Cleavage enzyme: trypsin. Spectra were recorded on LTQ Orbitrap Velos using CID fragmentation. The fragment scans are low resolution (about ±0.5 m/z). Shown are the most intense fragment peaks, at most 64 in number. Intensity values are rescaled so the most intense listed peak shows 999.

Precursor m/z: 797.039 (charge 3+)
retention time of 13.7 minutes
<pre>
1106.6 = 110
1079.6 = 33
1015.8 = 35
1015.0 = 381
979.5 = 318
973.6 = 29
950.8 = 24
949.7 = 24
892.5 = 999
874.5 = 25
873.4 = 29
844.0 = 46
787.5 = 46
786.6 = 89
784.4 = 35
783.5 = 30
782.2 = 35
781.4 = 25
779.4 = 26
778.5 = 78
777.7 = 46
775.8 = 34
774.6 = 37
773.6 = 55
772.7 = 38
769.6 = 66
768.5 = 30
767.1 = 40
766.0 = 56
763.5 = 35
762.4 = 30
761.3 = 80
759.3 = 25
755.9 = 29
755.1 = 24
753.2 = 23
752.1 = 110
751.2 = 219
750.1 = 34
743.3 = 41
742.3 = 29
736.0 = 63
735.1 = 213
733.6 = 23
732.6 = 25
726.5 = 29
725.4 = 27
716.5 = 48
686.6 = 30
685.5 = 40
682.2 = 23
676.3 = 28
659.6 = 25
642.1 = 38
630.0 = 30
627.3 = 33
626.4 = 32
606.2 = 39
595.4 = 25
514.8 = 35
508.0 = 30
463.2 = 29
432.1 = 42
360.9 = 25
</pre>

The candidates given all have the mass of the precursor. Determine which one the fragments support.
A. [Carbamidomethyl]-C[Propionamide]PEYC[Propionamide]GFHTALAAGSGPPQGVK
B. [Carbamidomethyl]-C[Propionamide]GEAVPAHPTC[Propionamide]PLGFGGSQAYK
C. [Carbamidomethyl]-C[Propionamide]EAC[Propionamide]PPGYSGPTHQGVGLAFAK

C
b and y ions that find a matching peak: 6 for A, 6 for B and 13 for C.

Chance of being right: 85%
Labelled peaks:
979.5  y(19)++
1015.0  y(20)++
360.9  b(2)
432.1  b(3)
786.6  y(16)-H2O++
892.5  b(16)++ or y(18)++